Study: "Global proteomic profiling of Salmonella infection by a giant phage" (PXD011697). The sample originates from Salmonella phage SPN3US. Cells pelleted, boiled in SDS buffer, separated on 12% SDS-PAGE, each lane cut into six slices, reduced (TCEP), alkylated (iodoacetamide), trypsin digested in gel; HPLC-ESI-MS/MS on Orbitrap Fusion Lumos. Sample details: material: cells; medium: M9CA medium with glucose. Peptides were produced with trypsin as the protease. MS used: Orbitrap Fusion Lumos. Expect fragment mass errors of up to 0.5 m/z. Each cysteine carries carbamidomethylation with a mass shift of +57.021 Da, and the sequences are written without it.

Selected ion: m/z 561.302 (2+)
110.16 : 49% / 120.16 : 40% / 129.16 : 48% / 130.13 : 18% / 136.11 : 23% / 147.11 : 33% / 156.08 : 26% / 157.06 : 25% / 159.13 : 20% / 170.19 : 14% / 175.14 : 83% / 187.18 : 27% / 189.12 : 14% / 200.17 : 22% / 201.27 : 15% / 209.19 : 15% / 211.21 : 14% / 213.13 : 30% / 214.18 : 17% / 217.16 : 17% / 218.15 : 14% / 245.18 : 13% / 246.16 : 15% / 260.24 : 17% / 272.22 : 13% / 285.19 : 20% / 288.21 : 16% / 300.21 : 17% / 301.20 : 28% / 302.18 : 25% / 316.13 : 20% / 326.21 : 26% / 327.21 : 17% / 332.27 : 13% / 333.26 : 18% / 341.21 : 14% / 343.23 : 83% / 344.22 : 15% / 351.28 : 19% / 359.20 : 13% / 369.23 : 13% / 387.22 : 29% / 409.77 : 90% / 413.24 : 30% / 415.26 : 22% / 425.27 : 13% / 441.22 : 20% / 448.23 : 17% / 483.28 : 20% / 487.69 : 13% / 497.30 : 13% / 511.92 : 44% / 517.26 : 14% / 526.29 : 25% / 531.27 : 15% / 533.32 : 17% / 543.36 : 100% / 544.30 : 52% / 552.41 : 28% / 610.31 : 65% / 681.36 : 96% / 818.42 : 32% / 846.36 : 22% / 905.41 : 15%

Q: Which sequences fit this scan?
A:
1) VGFHAGQHIR - near certain

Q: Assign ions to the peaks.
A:
681.36 → y6
409.77 → y7^2
175.14 → y1
610.31 → y5
110.16 → immonium H
129.16 → a2
511.92 → y9^2
120.16 → immonium F
818.42 → y7
413.24 → a4
552.41 → precursor-H2O^2
441.22 → b4
483.28 → y8^2
288.21 → y2
341.21 → y6^2
425.27 → y3

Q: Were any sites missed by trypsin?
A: Zero missed sites.

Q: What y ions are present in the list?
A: y1, y2, y3, y5, y6, y7, y8 and y9.

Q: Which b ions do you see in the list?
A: b4.